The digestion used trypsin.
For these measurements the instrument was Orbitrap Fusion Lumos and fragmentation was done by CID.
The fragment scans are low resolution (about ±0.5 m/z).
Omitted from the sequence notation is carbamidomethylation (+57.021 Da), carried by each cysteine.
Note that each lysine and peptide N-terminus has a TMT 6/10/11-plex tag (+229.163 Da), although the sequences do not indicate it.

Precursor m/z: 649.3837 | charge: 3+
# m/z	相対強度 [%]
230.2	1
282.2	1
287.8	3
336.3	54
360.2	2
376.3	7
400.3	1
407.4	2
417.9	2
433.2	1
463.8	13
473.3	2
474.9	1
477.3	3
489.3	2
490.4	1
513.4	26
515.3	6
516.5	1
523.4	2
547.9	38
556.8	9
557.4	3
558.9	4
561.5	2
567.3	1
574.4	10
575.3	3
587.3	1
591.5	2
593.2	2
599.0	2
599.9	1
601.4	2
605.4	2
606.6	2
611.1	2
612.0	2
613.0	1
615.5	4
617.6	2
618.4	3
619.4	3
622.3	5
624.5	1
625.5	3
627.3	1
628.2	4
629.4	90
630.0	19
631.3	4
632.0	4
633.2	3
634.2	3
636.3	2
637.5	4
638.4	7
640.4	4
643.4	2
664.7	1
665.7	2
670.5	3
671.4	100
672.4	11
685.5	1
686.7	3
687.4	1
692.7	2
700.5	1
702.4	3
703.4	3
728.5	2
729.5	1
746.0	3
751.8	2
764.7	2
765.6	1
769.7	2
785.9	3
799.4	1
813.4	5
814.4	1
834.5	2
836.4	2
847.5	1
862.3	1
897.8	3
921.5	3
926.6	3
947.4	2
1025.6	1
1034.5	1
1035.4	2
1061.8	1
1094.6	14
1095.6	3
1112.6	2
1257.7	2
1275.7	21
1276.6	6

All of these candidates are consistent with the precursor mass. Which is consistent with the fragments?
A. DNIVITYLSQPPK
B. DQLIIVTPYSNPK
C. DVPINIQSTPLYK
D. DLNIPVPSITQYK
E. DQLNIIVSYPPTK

Which one? E, DQLNIIVSYPPTK. Matched b and y ions: 8 for A, 5 for B, 3 for C, 4 for D and 17 for E.

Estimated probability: 99%
Fragment assignments:
y1	376.3
y2	477.3
y3	574.4
y3(2+)	287.8
y4	671.4
y4(2+)	336.3
y5	834.5
y5(2+)	417.9
y6	921.5
b2	473.3
b5	813.4
b6	926.6
b6(2+)	463.8
b7(2+)	513.4
b8	1112.6
b8(2+)	556.8
b9	1275.7
b9(2+)	638.4
b12(2+)	785.9
b8-H2O	1094.6
b8-H2O(2+)	547.9
b9-H2O	1257.7
b9-H2O(2+)	629.4
y3 isotope	575.3
y4 isotope	672.4
b5 isotope	814.4
b9 isotope	1276.6